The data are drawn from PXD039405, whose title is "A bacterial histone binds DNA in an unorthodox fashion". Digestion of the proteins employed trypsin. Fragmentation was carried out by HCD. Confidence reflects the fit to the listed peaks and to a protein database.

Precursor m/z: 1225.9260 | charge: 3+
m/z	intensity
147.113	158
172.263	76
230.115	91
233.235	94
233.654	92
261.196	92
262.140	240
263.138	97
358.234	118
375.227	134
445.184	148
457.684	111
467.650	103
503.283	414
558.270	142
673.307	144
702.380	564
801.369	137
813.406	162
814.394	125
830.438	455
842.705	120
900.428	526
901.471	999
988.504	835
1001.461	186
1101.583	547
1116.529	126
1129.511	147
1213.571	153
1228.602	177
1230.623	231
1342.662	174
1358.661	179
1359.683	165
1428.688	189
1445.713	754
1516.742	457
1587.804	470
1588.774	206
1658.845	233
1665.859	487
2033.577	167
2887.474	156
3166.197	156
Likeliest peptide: AM(ox)NQLDQVTQVNAATSEEAAAASQELSAQAQQLDK
Reliability: 0.90
Formula: C149H247N45O61S
Monoisotopic mass: 3674.7330 Da
Precursor mass error: +6.3 ppm
Share of listed intensity explained: 62%
Measured neutral mass: 3674.756 Da
Peaks accounted for: 147.113 is y(1), 230.115 is internal TQ, 262.140 is y(2), 375.227 is y(3), 503.283 is y(4), 702.380 is y(6), 813.406 is y(7)-NH3, 830.438 is y(7), 901.471 is y(8), 988.504 is y(9), 1101.583 is y(10), 1230.623 is y(11), 1358.661 is b(12), 1428.688 is y(13)-NH3, 1445.713 is y(13), 1516.742 is y(14), 1587.804 is y(15), 1658.845 is y(16)